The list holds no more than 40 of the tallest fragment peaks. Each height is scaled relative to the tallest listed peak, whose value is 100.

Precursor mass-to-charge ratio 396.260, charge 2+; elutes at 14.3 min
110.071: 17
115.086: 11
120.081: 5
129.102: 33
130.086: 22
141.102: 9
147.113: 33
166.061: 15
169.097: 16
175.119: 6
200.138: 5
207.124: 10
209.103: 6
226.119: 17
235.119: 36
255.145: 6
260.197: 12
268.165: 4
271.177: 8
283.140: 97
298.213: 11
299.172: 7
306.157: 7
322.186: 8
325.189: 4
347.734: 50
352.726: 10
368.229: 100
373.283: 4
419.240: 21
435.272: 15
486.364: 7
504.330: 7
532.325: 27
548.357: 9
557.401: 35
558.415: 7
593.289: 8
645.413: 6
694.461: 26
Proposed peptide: PHALLLK
Est. probability: 99%
PTMs: none; Formula: C38H66N10O8; Monoisotopic mass: 790.5065 Da; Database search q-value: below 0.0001; Protein: Phosphoribosylformylglycinamidine synthase (Amuc_0535, B2UP03); Residues: 2-8; Species: Akkermansia muciniphila; Neutral mass: 790.505 Da; Stretches of unproven order: none
Explained peaks: [(110.071, "immonium H"), (129.102, "y1-H2O"), (130.086, "y1-NH3"), (147.113, "y1"), (207.124, "a2"), (209.103, "int HA"), (235.119, "b2"), (260.197, "y2"), (298.213, "int ALL"), (306.157, "b3"), (322.186, "int HAL"), (347.734, "y6^2"), (373.283, "y3"), (419.240, "b4"), (435.272, "int HALL"), (486.364, "y4"), (504.330, "a5"), (532.325, "b5"), (557.401, "y5"), (645.413, "b6"), (694.461, "y6")]

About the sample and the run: Taxon: Akkermansia muciniphila ATCC BAA-835. Sample conditions: strain: MucT (ATCC BAA-835); material: cells; medium: basal medium; treatment: vehicle control; time: 21 h. Protease: trypsin. Instrument and fragmentation method: Orbitrap Exploris 480, HCD.